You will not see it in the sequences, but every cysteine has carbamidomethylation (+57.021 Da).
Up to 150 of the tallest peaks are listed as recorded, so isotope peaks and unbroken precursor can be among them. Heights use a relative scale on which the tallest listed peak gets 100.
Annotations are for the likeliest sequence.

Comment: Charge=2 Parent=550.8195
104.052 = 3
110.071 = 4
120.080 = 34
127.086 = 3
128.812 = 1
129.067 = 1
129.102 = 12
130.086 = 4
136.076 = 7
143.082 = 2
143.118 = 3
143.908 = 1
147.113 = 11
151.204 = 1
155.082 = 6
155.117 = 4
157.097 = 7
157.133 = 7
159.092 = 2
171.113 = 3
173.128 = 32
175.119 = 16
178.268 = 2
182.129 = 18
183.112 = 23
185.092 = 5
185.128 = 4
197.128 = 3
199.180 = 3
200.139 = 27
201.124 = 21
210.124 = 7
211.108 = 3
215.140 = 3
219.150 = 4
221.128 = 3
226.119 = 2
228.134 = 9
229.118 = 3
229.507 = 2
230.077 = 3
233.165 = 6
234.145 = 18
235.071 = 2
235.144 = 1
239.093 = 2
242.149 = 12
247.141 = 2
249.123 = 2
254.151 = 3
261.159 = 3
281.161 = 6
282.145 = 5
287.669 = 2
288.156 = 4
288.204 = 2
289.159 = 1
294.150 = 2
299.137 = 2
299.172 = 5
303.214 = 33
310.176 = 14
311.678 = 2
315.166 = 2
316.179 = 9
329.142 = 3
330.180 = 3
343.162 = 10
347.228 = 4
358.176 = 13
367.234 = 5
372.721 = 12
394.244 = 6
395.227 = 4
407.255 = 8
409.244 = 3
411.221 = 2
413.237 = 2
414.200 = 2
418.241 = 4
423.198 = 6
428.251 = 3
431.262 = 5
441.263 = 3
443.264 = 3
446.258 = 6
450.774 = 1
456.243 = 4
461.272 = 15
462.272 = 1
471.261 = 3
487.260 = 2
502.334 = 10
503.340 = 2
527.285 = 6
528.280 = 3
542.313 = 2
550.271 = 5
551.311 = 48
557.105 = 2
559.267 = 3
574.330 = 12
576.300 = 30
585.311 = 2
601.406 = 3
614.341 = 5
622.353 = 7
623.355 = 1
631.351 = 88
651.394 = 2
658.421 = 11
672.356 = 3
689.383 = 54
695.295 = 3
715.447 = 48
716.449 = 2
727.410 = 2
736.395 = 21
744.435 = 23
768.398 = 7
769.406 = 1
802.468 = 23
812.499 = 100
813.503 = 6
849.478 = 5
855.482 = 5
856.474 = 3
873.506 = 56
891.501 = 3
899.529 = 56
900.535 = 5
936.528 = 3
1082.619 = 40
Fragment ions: 147.113 y1 +K, 234.145 y2 +S, 347.228 y3 +L, 461.272 y4 +N, 576.300 y5 +D, 689.383 y6 +L, 802.468 y7 +L, 873.506 y8 +A, 228.134 b2 +QV, 299.172 b3 +A, 129.102 y1-H2O, 130.086 y1-NH3, 443.264 y4-H2O, 559.267 y5-NH3, 672.356 y6-NH3, 856.474 y8-NH3, 428.251 y8-H2O++, 210.124 b2-H2O, 211.108 b2-NH3, 281.161 b3-H2O, 282.145 b3-NH3, 394.244 b4-H2O, 395.227 b4-NH3, 622.353 b6-H2O, 736.395 b7-H2O, 849.478 b8-H2O, 200.139 a2, 315.166 internal NLS, 343.162 internal LDN, 413.237 internal ALLD, 456.243 internal LLDN, 462.272 y4 13C, 623.355 b6-H2O 13C
Peptide: QVALLDNLSK
Match probability: 0.99
Bond coverage: 8 of 9

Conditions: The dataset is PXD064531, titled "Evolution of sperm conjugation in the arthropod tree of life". Recorded for this sample: organism: Cuerna striata; material: spermatostyles (pooled from several males); extract: SDS-PAGE gel slice, in-gel tryptic digest; fraction: gel slice 3. Proteolysis was carried out with trypsin. Instrument for these spectra: Orbitrap Fusion Lumos.